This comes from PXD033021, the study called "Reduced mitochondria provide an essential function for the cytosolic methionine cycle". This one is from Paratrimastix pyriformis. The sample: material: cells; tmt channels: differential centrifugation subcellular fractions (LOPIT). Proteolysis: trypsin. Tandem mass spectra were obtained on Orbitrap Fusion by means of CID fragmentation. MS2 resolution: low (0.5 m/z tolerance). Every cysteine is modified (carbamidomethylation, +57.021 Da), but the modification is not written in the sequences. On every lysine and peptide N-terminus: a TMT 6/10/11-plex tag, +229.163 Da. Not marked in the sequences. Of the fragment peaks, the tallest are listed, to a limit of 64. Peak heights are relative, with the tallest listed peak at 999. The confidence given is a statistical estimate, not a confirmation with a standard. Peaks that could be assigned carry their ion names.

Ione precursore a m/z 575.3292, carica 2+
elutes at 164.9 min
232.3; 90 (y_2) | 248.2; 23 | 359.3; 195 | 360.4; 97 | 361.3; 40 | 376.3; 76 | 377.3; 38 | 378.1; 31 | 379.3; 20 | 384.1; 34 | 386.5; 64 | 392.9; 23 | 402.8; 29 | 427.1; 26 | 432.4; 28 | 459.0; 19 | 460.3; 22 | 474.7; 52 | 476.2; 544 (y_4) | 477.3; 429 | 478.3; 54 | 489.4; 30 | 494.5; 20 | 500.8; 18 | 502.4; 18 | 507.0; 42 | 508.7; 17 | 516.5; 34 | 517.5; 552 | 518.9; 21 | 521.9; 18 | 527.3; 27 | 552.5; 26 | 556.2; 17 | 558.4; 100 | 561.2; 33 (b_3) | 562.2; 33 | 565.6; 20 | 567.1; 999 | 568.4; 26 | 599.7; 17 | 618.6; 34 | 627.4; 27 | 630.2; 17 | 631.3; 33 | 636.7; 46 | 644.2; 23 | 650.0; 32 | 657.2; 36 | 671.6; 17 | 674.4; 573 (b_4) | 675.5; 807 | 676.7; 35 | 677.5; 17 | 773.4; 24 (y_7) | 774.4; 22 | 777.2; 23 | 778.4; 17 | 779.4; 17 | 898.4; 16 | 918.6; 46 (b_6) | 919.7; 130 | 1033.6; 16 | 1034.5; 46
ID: FPSLPFNV (near certain)
Elemental formula: C54[13C]4H85N10[15N]O13 | Calculated mass: 1148.6433 Da | Precursor mass error: +0.5 ppm | Explained intensity: 22% | Backbone bonds with an ion: 4 of 7 | Protein match: ERBB-3 BINDING PROTEIN 1 (PAPYR_8289, A0ABQ8UAZ9) | Location: 350-357 | Taxon: Paratrimastix pyriformis | Neutral mass: 1148.644 Da | Stretches of unproven order: P2-S3, P5-F6, N7-V8